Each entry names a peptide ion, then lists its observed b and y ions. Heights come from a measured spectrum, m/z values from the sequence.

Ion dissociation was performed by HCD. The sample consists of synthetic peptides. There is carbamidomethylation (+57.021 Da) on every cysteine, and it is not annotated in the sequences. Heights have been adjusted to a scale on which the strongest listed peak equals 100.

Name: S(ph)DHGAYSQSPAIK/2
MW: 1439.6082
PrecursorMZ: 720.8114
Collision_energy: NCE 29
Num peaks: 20
147.113 29 y1
260.197 21 y2
420.091 19 b3
428.287 39 y4
477.113 6 b4
515.319 17 y5
548.150 11 b5
579.799 91 y11++
591.217 5 b11++
637.312 16 y12++
643.377 4 y6
711.213 7 b6
730.409 32 y7
893.473 42 y8
926.304 5 b8
964.510 24 y9
1013.336 11 b9
1021.531 100 y10
1181.426 20 b11
1294.510 6 b12

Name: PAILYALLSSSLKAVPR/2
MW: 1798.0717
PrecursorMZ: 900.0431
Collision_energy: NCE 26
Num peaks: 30
169.097 16 b2
175.119 6 y1
272.172 34 y2
282.181 42 b3
371.240 15 y3
395.265 29 b4
442.277 21 y4
558.329 21 b5
570.372 12 y5
629.366 43 b6
683.456 7 y6
702.914 8 y13++
742.450 43 b7
759.456 24 y14++
770.488 15 y7
815.998 25 y15++
851.517 7 y16++
855.534 27 b8
857.520 37 y8
942.566 11 b9
944.552 100 y9
1057.636 68 y10
1170.720 52 y11
1241.758 63 y12
1357.809 3 b13
1404.821 50 y13
1428.846 15 b14
1517.905 17 y14
1527.915 32 b15
1624.967 3 b16

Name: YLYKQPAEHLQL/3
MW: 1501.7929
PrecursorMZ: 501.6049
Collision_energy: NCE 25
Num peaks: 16
132.102 30 y1
260.160 6 y2
277.155 26 b2
397.216 4 b6++
404.222 11 y7++
532.298 9 y9++
565.785 13 b9++
568.313 6 b4
613.830 100 y10++
622.327 17 b10++
639.346 9 y5
670.372 40 y11++
686.356 47 b11++
696.372 9 b5
807.436 34 y7
935.495 6 y8

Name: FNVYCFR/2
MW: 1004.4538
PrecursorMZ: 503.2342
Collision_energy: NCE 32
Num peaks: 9
175.119 12 y1
262.119 75 b2
322.187 10 y2
323.144 2 y4++
361.187 5 b3
482.218 58 y3
645.281 100 y4
744.350 81 y5
858.393 34 y6

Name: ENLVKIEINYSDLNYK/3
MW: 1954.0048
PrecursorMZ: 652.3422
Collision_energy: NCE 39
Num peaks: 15
147.113 70 y1
244.093 66 b2
310.176 90 y2
357.177 48 b3
424.219 61 y3
456.245 8 b4
537.303 60 y4
652.330 100 y5
697.424 10 b6
739.362 71 y6
826.467 17 b7
902.425 30 y7
1016.468 10 y8
1129.552 6 y9
1216.657 7 b10

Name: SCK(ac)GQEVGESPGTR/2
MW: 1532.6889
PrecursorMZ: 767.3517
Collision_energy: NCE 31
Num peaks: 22
175.119 5 y1
248.070 13 b2
276.167 2 y2
333.188 3 y3
418.175 30 b3
430.241 44 y4
475.197 7 b4
517.273 46 y5
603.255 7 b5
643.820 8 y12++
646.315 10 y6
703.337 100 y7
723.836 3 y13++
732.298 12 b6
802.405 51 y8
831.367 6 b7
931.448 45 y9
1017.431 2 b9
1059.506 19 y10
1104.463 2 b10
1116.528 86 y11
1286.634 25 y12

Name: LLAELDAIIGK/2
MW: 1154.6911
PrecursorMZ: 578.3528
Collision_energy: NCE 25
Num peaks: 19
204.134 8 y2
227.175 47 b2
298.213 9 b3
317.218 7 y3
427.255 7 b4
430.302 2 y4
465.269 4 y9++
501.340 3 y5
521.811 5 y10++
540.339 2 b5
616.366 12 y6
655.366 1 b6
726.403 4 b7
729.451 18 y7
839.487 3 b8
858.493 20 y8
929.530 100 y9
952.571 1 b9
1042.614 8 y10

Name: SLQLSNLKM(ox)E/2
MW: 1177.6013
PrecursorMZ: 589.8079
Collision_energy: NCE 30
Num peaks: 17
148.060 45 y1
201.123 80 b2
295.096 42 y2
329.182 96 b3
369.179 3 y6++
423.191 61 y3
442.266 18 b4
489.750 18 y8++
529.298 7 b5
536.275 20 y4
546.292 4 y9++
650.318 29 y5
737.350 100 y6
756.425 11 b7
850.434 87 y7
978.492 37 y8
1031.555 5 b9

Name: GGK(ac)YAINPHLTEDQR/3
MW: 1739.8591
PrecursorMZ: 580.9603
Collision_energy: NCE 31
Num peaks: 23
115.050 6 b2
175.119 5 y1
285.156 100 b3
303.178 86 y2
418.204 4 y3
448.219 4 b4
449.723 35 y7++
498.249 71 y8++
519.256 6 b5
547.247 6 y4
555.270 20 y9++
611.812 22 y10++
632.340 3 b6
647.331 62 y11++
648.295 30 y5
719.852 4 b13++
728.863 80 y12++
761.379 36 y6
813.915 3 y13++
898.438 13 y7
995.490 61 y8
1109.533 17 y9
1222.617 1 y10

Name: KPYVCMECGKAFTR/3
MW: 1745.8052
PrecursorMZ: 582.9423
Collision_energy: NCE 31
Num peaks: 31
175.119 6 y1
226.155 10 b2
276.167 3 y2
311.687 3 y5++
324.662 1 b5++
340.198 4 y6++
389.218 3 b3
420.213 15 y7++
423.235 11 y3
454.704 1 b7++
484.735 2 y8++
488.287 5 b4
494.272 31 y4
550.255 4 y9++
622.367 4 y5
630.270 35 y10++
648.317 7 b5
662.796 2 b11++
679.389 18 y6
679.804 35 y11++
761.336 39 y12++
779.358 5 b6
809.862 100 y13++
839.419 18 y7
908.400 8 b7
968.462 13 y8
1068.431 2 b8
1099.502 10 y9
1125.453 6 b9
1259.533 16 y10
1358.601 7 y11